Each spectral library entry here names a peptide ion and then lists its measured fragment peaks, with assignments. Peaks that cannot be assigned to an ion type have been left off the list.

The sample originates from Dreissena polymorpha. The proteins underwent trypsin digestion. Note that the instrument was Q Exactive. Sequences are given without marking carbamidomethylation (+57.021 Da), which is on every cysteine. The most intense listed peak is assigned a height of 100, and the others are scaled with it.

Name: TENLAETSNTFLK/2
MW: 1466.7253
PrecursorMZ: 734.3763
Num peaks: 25
102.055 23 Imm-E
120.081 52 Imm-F
129.102 100 y1-H2O
130.086 27 y1-NH3
147.113 46 y1
203.103 47 a2
213.088 9 b2-H2O
231.098 74 b2
242.186 5 y2-H2O
260.197 33 y2
327.129 9 b3-H2O
345.140 60 b3
397.210 5 y7-NH3 2+
407.267 11 y3
430.228 10 a4
440.215 5 b4-H2O
458.224 11 b4
622.355 6 y5
709.389 17 y6
810.435 28 y7
921.467 10 y8-H2O
939.483 58 y8
1010.515 78 y9
1123.594 16 y10
1237.648 17 y11
Conf.: 0.90

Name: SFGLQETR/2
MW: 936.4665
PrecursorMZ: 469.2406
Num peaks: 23
86.097 9 Imm-L/I
101.071 3 Imm-Q
120.081 22 Imm-F
143.118 7 GL-CO internal
158.093 3 y1-NH3
171.113 3 GL internal
175.119 9 y1
205.098 1 FG internal
207.113 100 a2
235.108 15 b2
242.149 1 LQ internal
259.141 1 y2-NH3
276.166 17 y2
292.129 15 b3
299.170 1 GLQ internal
388.182 1 y3-NH3
405.209 9 b4
515.259 2 b5-H2O
516.241 3 b5-NH3
533.267 19 b5
646.352 7 y5
686.344 4 y6-NH3
703.372 67 y6
Conf.: 0.99